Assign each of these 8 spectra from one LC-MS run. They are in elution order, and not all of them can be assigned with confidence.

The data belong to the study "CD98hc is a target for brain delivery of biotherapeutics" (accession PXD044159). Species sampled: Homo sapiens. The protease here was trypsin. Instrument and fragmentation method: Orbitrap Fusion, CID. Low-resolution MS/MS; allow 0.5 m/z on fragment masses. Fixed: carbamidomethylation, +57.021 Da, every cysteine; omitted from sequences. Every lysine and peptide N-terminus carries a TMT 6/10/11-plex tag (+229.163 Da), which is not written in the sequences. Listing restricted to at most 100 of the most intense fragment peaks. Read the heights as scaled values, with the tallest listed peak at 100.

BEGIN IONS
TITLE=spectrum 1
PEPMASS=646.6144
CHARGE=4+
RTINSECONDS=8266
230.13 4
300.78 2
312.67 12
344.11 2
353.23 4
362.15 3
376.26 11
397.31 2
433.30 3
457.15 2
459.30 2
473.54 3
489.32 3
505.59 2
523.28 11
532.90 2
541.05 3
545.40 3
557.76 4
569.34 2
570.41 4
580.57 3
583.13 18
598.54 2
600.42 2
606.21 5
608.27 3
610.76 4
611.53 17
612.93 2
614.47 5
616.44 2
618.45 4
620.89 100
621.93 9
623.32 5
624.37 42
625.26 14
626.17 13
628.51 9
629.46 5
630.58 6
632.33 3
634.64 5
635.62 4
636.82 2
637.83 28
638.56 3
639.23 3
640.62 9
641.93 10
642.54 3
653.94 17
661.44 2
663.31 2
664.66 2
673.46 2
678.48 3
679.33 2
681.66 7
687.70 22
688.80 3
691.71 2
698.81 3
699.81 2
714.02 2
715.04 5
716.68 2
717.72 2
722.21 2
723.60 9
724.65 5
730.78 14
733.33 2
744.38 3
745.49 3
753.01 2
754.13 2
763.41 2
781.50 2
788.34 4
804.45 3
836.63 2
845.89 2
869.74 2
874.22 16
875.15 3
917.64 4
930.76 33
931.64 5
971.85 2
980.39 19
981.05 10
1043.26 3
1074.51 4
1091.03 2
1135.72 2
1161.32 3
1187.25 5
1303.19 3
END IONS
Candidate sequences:
1. IIAHELAHQWFGNLVTM[Oxidation]K via the M+1 peak, high, 98%
Theoretical neutral mass: 2581.4245 Da
Explained intensity: 52%
Protein match: Leucyl-cystinyl aminopeptidase (LNPEP, Q9UIQ6)
Location: 461-478
Annotated peaks:
  312.67 y3(2+)
  376.26 y1
  523.28 y2
  583.13 b13(3+)
  620.89 b14(3+)
  624.37 y3
  625.26 y3 13C
  640.62 y14(3+)
  641.93 precursor-18(4+)
  653.94 b15(3+)
  687.70 b16(3+)
  715.04 b10(2+)
  723.60 y4
  724.65 y4 13C
  874.22 b13(2+)
  930.76 b14(2+)
  980.39 b15(2+)

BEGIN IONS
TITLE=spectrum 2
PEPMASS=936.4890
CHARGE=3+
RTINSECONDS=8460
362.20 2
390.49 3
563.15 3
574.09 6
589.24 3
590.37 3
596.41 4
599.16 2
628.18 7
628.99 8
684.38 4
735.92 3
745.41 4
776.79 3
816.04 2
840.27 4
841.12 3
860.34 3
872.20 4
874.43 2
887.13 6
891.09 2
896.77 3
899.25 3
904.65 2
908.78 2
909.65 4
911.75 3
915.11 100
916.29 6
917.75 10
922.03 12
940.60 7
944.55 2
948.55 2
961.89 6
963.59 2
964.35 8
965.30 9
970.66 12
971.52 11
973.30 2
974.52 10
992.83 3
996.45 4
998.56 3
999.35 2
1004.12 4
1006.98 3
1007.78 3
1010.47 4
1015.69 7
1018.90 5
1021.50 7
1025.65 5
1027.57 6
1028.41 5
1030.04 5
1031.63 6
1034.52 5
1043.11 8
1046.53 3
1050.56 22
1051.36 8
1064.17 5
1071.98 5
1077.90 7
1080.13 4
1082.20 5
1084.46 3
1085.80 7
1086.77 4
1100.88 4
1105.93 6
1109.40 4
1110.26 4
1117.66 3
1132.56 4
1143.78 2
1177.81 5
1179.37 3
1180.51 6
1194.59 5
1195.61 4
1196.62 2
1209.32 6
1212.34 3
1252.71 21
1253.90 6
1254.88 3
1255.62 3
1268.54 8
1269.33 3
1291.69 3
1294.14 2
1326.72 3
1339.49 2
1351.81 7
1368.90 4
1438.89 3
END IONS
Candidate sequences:
1. CPSPPM[Oxidation]INLISVGGQHQ[Deamidated]GVFGLPR, very low, 20%
2. CPSPPM[Oxidation]INLISVGGQ[Deamidated]HQGVFGLPR, very low, 15%
3. CPSPPM[Oxidation]INLISVGGQHQGVFGLPR via the M+1 peak, very low, 10%
4. CPSP[Oxidation]PMINLISVGGQHQ[Deamidated]GVFGLPR, very low, 10%
5. anything else, low, 45%
Annotated peaks for the leading candidate:
  362.20 a1
  745.41 y7
  874.43 y8
  915.11 b6
  916.29 b6 13C
  1255.62 b9
  1268.54 b22(2+)

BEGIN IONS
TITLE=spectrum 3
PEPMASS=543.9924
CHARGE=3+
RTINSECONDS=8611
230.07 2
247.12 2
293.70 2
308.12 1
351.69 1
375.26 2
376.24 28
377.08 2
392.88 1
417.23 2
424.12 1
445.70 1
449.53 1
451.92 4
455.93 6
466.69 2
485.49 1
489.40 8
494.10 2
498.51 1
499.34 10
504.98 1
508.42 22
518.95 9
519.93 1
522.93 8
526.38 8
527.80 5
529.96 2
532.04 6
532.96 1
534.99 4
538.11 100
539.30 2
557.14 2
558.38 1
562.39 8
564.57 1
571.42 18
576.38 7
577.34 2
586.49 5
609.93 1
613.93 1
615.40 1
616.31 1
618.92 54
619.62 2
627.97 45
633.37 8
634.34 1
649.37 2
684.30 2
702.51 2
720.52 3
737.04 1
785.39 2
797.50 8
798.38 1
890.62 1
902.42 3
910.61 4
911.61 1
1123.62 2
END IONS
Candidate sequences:
1. YFSGLLSGSIK, high, 99%
Theoretical neutral mass: 1628.9543 Da
Explained intensity: 75%
Protein match: Tensin-1 (TNS1, Q9HBL0)
Location: 293-303
Cleavage: one end was not made by the enzyme
Annotated peaks:
  376.24 y1
  377.08 y1 13C
  455.93 b6(2+)
  489.40 y2
  499.34 b7(2+)
  518.95 b8-18(2+)
  527.80 b8(2+)
  538.11 precursor-18(3+)
  562.39 b9-18(2+)
  571.42 b9(2+)
  576.38 y3
  577.34 y3 13C
  618.92 b10-18(2+)
  627.97 b10(2+)
  633.37 y4
  634.34 y4 13C
  720.52 y5
  797.50 b5
  798.38 b5 13C
  910.61 b6
  911.61 b6 13C
  1123.62 b9-18

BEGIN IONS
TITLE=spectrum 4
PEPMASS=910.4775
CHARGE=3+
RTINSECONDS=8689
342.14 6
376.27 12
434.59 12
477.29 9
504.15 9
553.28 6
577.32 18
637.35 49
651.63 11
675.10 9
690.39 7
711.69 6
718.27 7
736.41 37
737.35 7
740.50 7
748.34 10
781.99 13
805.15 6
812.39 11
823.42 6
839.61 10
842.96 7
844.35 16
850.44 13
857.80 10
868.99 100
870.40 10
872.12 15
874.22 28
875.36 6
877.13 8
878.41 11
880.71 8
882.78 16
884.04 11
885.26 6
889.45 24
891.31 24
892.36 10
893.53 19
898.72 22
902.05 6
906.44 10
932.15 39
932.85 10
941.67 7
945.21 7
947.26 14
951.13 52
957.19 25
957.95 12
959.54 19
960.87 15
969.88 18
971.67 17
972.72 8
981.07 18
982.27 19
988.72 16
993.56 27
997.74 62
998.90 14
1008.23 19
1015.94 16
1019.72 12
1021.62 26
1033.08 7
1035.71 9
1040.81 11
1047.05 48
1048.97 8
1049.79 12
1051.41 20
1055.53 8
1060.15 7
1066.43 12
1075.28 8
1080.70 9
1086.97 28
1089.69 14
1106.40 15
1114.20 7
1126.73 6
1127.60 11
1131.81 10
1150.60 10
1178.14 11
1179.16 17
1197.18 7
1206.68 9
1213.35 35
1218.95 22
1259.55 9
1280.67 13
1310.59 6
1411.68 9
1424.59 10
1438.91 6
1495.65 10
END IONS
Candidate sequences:
1. FTVISNQMCQGQLSGIVCTK, high, 99%
Theoretical neutral mass: 2728.4116 Da
Explained intensity: 33%
Protein match: Fibrillin-1 (FBN1, P35555)
Location: 187-206
Cleavage: one end was not made by the enzyme
Annotated peaks:
  376.27 y1
  477.29 y2
  577.32 b3
  637.35 y3
  690.39 b4
  736.41 y4
  737.35 y4 13C
  748.34 b11(2+)
  812.39 b12(2+)
  868.99 b13(2+)
  889.45 y6-17
  906.44 y6
  932.15 b15-18(2+)
  993.56 y7
  997.74 b16(2+)
  1047.05 b17(2+)
  1126.73 y18(2+)
  1150.60 b8
  1310.59 b9
  1495.65 b11

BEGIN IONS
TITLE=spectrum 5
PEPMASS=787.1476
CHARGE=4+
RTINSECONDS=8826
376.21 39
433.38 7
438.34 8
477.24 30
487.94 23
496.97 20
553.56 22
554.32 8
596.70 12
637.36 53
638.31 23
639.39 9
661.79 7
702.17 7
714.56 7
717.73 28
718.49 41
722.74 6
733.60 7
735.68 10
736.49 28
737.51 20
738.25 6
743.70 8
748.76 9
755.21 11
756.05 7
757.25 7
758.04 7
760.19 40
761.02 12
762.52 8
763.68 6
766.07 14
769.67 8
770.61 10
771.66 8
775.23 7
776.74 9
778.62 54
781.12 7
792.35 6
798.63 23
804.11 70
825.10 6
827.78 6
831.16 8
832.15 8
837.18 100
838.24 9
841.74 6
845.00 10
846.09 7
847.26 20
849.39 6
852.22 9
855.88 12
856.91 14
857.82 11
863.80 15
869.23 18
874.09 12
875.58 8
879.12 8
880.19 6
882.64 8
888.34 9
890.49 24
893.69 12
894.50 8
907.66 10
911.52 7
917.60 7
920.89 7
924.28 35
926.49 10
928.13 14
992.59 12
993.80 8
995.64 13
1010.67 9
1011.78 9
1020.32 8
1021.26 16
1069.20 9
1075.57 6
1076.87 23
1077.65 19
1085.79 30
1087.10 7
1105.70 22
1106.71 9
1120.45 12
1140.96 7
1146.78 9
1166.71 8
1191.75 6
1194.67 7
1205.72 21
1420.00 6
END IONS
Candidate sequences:
1. TGPCFTVISNQ[Deamidated]MCQGQLSGIVCTK, low, 50%
2. TGPCFTVISN[Deamidated]QMCQGQLSGIVCTK, very low, 35%
3. TGPCFTVISNQMCQ[Deamidated]GQLSGIVCTK, very low, 10%
Too few site-determining ions to place the modification firmly.
Protein match: Fibrillin-1 (FBN1, P35555)
Location: 183-206
Annotated peaks for the leading candidate:
  376.21 y1
  477.24 y2
  637.36 y3
  638.31 y3 13C
  718.49 b11(2+) or y4-18
  736.49 y4
  792.35 b5
  849.39 y5
  855.88 y13(2+)
  863.80 b13(2+)
  875.58 b6-18
  928.13 b14(2+)
  992.59 b7
  1021.26 y16(2+)
  1105.70 b8
  1120.45 b18(2+)
  1205.72 b20(2+)

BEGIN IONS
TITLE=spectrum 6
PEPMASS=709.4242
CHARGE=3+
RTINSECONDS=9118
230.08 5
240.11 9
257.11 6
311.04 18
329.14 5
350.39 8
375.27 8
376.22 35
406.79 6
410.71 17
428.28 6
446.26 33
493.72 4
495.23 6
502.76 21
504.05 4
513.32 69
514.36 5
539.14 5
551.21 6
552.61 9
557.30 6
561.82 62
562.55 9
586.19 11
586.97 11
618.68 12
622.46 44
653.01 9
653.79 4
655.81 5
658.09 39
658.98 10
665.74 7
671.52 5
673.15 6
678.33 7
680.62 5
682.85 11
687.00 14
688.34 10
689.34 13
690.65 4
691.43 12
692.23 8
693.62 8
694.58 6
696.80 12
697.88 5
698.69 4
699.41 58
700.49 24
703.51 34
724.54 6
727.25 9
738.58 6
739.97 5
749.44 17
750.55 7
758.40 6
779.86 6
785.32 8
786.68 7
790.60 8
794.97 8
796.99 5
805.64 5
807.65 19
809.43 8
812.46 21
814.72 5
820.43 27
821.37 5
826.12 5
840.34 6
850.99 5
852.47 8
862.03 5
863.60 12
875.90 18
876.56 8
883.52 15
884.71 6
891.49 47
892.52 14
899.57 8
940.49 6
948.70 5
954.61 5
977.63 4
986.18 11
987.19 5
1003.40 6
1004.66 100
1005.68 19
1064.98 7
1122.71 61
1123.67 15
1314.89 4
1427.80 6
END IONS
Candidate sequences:
1. VVSYAAALPAAALWHK, high, 99%
Theoretical neutral mass: 2125.2454 Da
Explained intensity: 68%
Protein match: Antigen peptide transporter 1 (TAP1, Q03518)
Location: 141-156
Cleavage: one end was not made by the enzyme
Annotated peaks:
  257.11 y2(2+)
  329.14 b1
  376.22 y1
  410.71 b6(2+)
  428.28 b2
  446.26 b7(2+)
  502.76 b8(2+)
  513.32 y2
  514.36 y2 13C
  561.82 y8(2+)
  586.97 b10(2+)
  618.68 y9(2+)
  622.46 b11(2+)
  658.09 b12(2+)
  678.33 b4
  689.34 y11(2+)
  699.41 y3
  700.49 y3 13C
  703.51 precursor-18(3+)
  749.44 b5
  750.55 b5 13C
  807.65 b14(2+)
  812.46 y4
  820.43 b6
  821.37 b6 13C
  875.90 b15(2+)
  883.52 y5
  884.71 y5 13C
  891.49 b7
  892.52 b7 13C
  899.57 y15(2+)
  954.61 y6
  1004.66 b8
  1005.68 b8 13C
  1122.71 y8
  1123.67 y8 13C
  1314.89 b12
  1427.80 b13

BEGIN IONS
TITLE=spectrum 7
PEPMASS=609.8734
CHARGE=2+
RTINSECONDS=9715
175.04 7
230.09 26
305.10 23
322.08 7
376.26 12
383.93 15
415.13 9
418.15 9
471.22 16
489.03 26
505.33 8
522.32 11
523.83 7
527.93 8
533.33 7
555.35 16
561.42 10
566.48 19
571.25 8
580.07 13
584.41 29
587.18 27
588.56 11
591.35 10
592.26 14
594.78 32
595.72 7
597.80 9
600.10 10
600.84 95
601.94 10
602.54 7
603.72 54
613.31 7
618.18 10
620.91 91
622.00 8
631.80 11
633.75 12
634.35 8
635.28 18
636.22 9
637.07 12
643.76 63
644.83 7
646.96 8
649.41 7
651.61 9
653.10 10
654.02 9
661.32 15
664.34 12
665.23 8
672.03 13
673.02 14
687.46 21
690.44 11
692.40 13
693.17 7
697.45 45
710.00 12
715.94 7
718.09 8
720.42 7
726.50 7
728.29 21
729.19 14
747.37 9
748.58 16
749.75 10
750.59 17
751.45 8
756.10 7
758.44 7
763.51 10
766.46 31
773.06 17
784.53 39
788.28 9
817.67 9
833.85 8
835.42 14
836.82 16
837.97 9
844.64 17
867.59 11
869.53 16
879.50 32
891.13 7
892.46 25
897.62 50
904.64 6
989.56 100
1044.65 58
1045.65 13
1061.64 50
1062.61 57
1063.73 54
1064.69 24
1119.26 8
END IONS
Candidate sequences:
1. PGSLLSLFR, high, 99%
Theoretical neutral mass: 1217.7335 Da
Explained intensity: 28%
Protein match: Amino acid transporter heavy chain SLC3A2 (SLC3A2, P08195)
Location: 516-524
Cleavage: one end was not made by the enzyme
Annotated peaks:
  175.04 y1
  322.08 y2
  471.22 b3
  505.33 y4-17
  522.32 y4
  584.41 b4
  600.84 precursor-18(2+)
  635.28 y5
  636.22 y5 13C
  697.45 b5
  748.58 y6
  766.46 b6-18
  784.53 b6
  835.42 y7
  879.50 b7-18
  892.46 y8
  897.62 b7
  1044.65 b8
  1045.65 b8 13C

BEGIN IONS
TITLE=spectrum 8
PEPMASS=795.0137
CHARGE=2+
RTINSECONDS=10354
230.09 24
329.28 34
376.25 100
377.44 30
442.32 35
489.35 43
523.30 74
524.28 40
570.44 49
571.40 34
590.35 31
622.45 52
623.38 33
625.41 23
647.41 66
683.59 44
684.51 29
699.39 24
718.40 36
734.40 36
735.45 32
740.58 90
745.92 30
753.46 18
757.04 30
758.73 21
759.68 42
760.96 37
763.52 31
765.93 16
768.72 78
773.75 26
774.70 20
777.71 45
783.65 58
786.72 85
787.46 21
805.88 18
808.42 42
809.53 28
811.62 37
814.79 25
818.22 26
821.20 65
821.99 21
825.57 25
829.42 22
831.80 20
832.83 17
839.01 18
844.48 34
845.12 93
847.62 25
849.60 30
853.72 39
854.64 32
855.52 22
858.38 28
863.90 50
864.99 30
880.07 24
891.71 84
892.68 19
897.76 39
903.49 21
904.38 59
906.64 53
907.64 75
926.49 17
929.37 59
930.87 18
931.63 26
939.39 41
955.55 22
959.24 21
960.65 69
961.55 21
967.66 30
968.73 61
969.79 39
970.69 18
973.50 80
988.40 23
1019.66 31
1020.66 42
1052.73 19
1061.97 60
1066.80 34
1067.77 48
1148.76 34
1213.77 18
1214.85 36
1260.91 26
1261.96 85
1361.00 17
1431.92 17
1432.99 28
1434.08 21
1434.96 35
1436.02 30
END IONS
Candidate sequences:
1. VLQLGNIVFK, high, 99%
Theoretical neutral mass: 1588.0118 Da
Explained intensity: 19%
Cleavage: one end was not made by the enzyme
Annotated peaks:
  329.28 b1
  376.25 y1
  377.44 y1 13C
  442.32 b2
  523.30 y2
  570.44 b3
  622.45 y3
  683.59 b4
  740.58 b5
  849.60 y5
  906.64 y6
  967.66 b7
  1019.66 y7
  1066.80 b8
  1213.77 b9
  1260.91 y9